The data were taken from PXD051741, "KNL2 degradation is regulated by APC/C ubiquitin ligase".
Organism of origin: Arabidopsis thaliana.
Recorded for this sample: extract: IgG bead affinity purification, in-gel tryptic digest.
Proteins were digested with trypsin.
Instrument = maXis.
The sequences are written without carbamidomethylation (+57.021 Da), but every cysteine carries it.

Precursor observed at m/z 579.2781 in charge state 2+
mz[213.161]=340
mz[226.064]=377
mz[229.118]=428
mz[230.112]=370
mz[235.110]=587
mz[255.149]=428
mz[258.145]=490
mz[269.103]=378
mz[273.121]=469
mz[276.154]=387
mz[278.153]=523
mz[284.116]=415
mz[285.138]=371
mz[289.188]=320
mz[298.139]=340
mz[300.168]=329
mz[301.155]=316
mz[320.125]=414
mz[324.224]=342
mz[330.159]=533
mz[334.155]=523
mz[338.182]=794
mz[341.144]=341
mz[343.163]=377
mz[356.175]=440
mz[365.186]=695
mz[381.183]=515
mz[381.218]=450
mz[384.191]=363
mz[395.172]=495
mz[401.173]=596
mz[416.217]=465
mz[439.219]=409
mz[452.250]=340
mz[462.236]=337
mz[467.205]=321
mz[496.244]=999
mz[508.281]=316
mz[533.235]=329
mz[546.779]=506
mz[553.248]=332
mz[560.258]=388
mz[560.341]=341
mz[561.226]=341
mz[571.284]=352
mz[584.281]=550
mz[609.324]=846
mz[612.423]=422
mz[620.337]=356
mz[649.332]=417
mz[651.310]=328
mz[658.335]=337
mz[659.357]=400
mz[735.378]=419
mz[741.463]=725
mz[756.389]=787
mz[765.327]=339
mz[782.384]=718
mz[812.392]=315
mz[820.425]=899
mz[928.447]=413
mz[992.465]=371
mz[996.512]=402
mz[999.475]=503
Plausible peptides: {"TGAGDFLGYEK": 0.99}
Modifications: none
Chemical formula: C52H76N12O18
Monoisotopic mass: 1156.5401 Da
Precursor mass error: +1.4 ppm
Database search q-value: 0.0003
Measured neutral mass: 1156.542 Da
Stretches of unproven order: T1-G2, G4-D5, E10-K11
What each peak is: y2 (276.154), y3 (439.219), y4 (496.244), y5 (609.324), y6 (756.389), y8 (928.447), y9 (999.475), b3 (230.112), y2-H2O (258.145)